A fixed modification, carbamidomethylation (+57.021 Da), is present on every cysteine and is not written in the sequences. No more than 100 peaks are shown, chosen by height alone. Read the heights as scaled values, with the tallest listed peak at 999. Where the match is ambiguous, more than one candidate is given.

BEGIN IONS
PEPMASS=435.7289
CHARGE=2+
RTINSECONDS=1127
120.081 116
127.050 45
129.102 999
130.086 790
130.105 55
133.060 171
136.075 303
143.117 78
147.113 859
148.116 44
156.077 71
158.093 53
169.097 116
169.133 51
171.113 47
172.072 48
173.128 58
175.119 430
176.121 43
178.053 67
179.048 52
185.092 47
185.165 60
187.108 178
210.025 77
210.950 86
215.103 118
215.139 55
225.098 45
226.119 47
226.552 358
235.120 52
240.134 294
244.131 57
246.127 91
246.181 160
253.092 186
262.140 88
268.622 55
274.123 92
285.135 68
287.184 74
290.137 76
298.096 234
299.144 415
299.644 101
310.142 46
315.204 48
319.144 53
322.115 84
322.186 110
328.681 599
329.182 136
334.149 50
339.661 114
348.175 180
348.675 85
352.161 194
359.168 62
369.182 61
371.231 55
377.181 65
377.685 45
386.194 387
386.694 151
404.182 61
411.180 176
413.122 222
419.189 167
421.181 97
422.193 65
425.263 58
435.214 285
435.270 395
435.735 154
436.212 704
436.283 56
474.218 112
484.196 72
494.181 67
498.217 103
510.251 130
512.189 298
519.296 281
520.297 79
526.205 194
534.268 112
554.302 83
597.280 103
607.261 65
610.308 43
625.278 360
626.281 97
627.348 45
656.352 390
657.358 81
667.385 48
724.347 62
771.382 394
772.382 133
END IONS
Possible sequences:
#1 VDHCIVK - 99%
Mods: only the fixed ones | Chemical formula: C37H63N11O11S | Theoretical neutral mass: 869.4429 Da | Precursor mass error: +0.4 ppm | Bond coverage: 6 of 6 | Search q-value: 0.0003 | Protein match: Amidohydrolase (CBS1_09760, A0ABX5QU55) | Organism: Fervidobacterium changbaicum | Measured neutral mass: 869.443 Da
Annotated peaks:
129.10: y1-H2O
147.11: y1
130.09: y1-NH3
328.68: y5(2+)
771.38: y6
656.35: y5
386.19: y6(2+)
625.28: b5
512.19: b4
519.30: y4
413.12: internal DHC
352.16: b3
526.21: internal DHCI
187.11: a2
411.18: internal HCI
246.18: y2
386.69: y6(2+) iso1
329.18: y5(2+) iso1
772.38: y6 iso1
510.25: internal HCIV
215.10: b2
597.28: a5
626.28: b5 iso1
657.36: y5 iso1
520.30: y4 iso1
484.20: a4
494.18: b4-H2O
607.26: b5-H2O
724.35: b6
130.11: y1-H2O iso1
334.15: b3-H2O
148.12: y1 iso1

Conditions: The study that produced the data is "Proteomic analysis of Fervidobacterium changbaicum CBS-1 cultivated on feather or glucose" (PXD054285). The sample derives from Fervidobacterium changbaicum. Experimental condition: strain: CBS-1; genome: CP026721. The proteins underwent trypsin digestion. The mass spectrometer was Orbitrap Exploris 480.